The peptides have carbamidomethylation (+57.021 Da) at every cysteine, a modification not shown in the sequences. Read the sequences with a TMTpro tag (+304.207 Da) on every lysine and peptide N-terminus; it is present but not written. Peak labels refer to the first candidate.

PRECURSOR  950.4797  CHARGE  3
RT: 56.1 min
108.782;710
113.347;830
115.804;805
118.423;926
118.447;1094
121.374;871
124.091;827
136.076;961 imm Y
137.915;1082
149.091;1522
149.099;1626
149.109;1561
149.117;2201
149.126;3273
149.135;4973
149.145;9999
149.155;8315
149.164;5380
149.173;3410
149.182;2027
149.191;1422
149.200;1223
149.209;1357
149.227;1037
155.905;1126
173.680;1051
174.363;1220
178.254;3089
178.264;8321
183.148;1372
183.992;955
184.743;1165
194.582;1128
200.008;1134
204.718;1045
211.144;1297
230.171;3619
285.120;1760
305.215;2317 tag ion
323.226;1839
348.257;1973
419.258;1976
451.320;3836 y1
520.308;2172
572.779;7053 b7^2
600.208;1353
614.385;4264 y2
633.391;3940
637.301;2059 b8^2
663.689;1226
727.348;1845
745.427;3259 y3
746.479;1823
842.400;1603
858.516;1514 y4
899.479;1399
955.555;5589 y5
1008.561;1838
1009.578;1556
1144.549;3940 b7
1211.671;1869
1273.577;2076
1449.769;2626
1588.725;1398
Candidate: RGHNEMDEPM[Oxidation]FTQPLMYK with an M+1 precursor (85%); or RGHNEMDEP[Oxidation]MFTQPLMYK with an M+1 precursor (5%)
Positional isomers that this scan does not fully resolve.
Molecular formula: C112[13C]14H196N28[15N]4O36S3
Intensity explained: 23%
Backbone bonds with an ion: 7 of 17
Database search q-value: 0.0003
From protein: 2-oxoglutarate dehydrogenase-like, mitochondrial (Ogdhl, E9Q7L0)
Species: Mus musculus
Observed mass: 2848.417 Da (M+1 peak)

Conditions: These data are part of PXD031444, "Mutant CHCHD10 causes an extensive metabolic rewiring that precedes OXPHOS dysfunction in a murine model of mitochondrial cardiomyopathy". The biological material was derived from Mus musculus. Sample conditions: material: heart. The protease used was trypsin. For these measurements the instrument was Orbitrap Fusion Lumos and fragmentation was done by HCD.